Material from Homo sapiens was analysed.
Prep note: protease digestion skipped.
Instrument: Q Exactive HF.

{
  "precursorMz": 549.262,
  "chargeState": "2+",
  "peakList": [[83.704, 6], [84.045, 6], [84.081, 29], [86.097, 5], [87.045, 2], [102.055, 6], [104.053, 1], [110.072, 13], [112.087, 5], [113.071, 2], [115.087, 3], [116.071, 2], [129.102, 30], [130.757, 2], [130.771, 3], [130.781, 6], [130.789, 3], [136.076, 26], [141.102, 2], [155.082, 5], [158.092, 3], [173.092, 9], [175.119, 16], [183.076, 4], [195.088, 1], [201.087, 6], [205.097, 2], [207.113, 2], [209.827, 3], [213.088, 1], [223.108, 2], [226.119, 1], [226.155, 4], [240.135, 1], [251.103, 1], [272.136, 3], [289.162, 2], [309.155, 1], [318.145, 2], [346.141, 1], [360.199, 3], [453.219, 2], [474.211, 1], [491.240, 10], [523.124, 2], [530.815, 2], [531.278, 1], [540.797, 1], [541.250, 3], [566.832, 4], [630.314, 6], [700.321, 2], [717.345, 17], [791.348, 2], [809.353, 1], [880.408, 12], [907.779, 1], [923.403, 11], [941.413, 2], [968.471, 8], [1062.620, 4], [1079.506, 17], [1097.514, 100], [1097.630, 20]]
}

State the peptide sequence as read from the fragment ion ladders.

Precursor at m/z 549.262 and 2+, hence neutral mass 1096.509 Da.

Here is the y series, read from the C-terminus and starting from water plus a proton (19.018):
y1 175.119: +156.101 = R
y2 289.162: +114.043 = N
y3 360.199: +71.037 = A
y4 491.240: +131.041 = M
y(n) 968.471: +477.231 = an unread stretch
Delta mass, final y ion to intact peptide (MH+): 129.05 = E

b ions read from the N-terminal end; the starting point is a proton (1.007):
b2 201.087: +200.080 = a gap consistent with A + E, or C + P
b(n) 923.403: +722.316 = an unread stretch
Subtract the last b ion from the whole peptide (MH+, less water): 156.10 = R

Given the precursor mass, the b ion at 201.087 and the y ion at 968.471 break bonds that are 71.03 apart: A
Given the precursor mass, the b ion at 201.087 and the y ion at 491.240 break bonds that are 406.20 apart: an unread stretch

From these steps alone: EA{406.20}MANR.

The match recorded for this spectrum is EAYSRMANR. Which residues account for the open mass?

406.20: YSR, 406.196 by calculation
Its calculated mass is 1096.508 Da, and the precursor gives 1096.509.

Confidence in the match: confident, 99%
Assignments:
| m/z | ion |
|---|---|
| 1097.514 | precursor |
| 136.076 | immonium Y |
| 717.345 | y6-NH3 |
| 175.119 | y1 |
| 880.408 | y7-NH3 |
| 923.403 | b8 |
| 491.240 | y4 |
| 173.092 | a2 |
| 968.471 | y8 |
| 84.045 | immonium E-H2O |
| 102.055 | a1 |
| 630.314 | y5-NH3 |
| 201.087 | b2 |
| 112.087 | immonium R-NH3 |
| 183.076 | b2-H2O |
| 360.199 | y3 |
| 272.136 | y2-NH3 |
| 158.092 | y1-NH3 |
| 289.162 | y2 |
| 791.348 | b7-H2O |
| 104.053 | immonium M |
| 346.141 | b3-H2O |
| 474.211 | y4-NH3 |